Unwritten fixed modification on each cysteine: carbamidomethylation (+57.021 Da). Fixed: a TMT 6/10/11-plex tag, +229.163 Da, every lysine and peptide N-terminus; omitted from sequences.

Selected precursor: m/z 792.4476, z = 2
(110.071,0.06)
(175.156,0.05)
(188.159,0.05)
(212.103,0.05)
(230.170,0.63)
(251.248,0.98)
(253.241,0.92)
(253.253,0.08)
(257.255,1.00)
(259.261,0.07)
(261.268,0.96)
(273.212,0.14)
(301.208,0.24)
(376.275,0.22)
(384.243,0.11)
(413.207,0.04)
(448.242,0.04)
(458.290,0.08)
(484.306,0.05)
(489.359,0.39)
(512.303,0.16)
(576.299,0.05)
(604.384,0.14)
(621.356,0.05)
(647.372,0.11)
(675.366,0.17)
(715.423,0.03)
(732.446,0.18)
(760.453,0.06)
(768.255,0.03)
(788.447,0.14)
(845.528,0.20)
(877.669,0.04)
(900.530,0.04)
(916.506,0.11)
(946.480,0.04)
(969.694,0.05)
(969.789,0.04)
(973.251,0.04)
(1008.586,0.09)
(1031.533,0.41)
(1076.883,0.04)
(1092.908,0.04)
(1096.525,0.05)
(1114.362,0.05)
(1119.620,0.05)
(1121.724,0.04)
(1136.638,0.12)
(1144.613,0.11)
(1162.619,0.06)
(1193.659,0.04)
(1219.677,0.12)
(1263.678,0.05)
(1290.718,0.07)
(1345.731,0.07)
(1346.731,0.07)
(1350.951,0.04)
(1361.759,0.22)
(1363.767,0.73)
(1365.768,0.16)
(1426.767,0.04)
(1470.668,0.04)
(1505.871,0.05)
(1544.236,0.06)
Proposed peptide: AM[Oxidation]QYLQDLK
Confidence in the match: high, 99%
Next best: none in contention
Modified residues: oxidation on M2
Chemical formula: C65[13C]8H120N14[15N]2O20S
Calculated monoisotopic mass: 1582.8795 Da
Matched intensity: 35%
Bonds covered: 8 of 8
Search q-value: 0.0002
From protein: Actin-modulator (MGAL_10B092197A, A0A8B6E885)
Residues: 220-228
Species: Mytilus galloprovincialis
Observed mass: 1582.881 Da
Residues whose order the peaks leave open: none
Peaks accounted for: y1 at 376.275 | y2 at 489.359 | y3 at 604.384 | y4 at 732.446 | y5 at 845.528 | y6 at 1008.586 | y7 at 1136.638 | b1 at 301.208 | b2 at 448.242 | b3 at 576.299 | y4-NH3 at 715.423 | y7-NH3 at 1119.620 | b2-CH4SO at 384.243 | b3-CH4SO at 512.303 | b4-CH4SO at 675.366 | b5-CH4SO at 788.447 | b6-CH4SO at 916.506 | b7-CH4SO at 1031.533 | b8-CH4SO at 1144.613 | a1 at 273.212 | intact tag at 230.170

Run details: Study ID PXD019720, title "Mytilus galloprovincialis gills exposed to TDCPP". Sample species: Mytilus galloprovincialis. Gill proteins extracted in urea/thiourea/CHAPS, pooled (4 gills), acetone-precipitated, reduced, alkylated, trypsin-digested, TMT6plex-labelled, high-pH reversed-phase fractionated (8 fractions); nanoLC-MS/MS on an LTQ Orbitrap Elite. Experimental condition: run type: fraction series; material: gills; mixed conditions: control, solvent control (acetone) and TDCPP 10 µg/L at 7 and 28 days; extract: high pH reversed-phase peptide fraction; fraction: fraction 6. The protein sample was treated with trypsin for digestion. Data were collected on LTQ Orbitrap Elite.